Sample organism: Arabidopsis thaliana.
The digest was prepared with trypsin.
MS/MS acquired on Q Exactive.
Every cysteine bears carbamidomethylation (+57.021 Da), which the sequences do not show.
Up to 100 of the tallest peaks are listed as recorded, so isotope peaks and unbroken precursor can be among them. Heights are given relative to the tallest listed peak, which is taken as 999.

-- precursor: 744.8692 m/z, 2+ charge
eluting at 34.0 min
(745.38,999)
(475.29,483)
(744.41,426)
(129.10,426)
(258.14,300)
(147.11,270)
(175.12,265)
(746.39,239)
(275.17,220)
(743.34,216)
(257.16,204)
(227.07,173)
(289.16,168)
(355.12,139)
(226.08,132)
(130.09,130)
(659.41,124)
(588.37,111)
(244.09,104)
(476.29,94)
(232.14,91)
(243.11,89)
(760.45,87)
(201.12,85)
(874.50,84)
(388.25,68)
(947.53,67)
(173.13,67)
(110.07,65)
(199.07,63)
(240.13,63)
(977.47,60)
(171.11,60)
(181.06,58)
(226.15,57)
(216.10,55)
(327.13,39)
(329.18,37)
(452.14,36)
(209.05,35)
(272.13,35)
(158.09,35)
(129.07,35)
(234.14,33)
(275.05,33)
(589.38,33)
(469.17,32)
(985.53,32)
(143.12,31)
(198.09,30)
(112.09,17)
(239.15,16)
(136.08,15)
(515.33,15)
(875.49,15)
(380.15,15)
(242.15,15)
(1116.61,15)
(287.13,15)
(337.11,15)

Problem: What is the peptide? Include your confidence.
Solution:
* EDQNQNTAISIQK (secure, 99%)

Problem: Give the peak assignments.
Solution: 129.10 y1-H2O, 130.09 y1-NH3, 147.11 y1, 173.13 int(IS-CO), 198.09 int(NT-H2O), 201.12 int(IS), 216.10 int(NT), 227.07 b2-H2O, 242.15 int(IQ), 243.11 int(QN), 244.09 int(DQ), 257.16 y2-H2O, 258.14 y2-NH3, 275.17 y2, 287.13 int(NTA), 329.18 int(SIQ), 355.12 b3-H2O, 388.25 y3, 469.17 b4-H2O, 475.29 y4, 476.29 y4 13C, 588.37 y5, 589.38 y5 13C, 659.41 y6, 760.45 y7, 874.50 y8, 985.53 y9-NH3, 1116.61 y10